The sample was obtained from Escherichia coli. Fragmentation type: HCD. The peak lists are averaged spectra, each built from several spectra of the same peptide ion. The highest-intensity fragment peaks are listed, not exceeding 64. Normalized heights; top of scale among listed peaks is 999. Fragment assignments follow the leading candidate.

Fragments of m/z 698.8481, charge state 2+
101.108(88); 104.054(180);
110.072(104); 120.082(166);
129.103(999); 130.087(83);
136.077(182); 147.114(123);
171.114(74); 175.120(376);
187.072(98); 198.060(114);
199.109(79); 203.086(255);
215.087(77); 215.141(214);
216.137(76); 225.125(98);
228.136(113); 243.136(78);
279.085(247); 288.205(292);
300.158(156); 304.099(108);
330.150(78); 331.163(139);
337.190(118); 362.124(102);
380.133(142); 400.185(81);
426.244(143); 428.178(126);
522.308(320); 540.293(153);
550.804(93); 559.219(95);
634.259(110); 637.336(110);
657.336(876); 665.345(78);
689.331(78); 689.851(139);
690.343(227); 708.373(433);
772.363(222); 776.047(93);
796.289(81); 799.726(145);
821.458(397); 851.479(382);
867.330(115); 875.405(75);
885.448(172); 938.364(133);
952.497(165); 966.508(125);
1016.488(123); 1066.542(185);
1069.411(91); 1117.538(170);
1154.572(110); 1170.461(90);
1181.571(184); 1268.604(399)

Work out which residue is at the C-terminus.
It is arginine (R).

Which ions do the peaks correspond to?
175.120 y1; 522.308 y4; 637.336 y5; 708.373 y6; 821.458 y7; 952.497 y8; 1066.542 y9; 1181.571 y10; 1268.604 y11; 216.137 b2; 331.163 b3; 689.331 b6; 875.405 b8; 199.109 b2-NH3; 428.178 b4-NH3; 559.219 b5-NH3; 101.108 a1; 689.851 prec-H2O++; 690.343 prec-NH3++; 300.158 internal IAD; 104.054 M immonium; 120.082 F immonium

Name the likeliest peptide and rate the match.
KSDNMIADTVFR (0.99)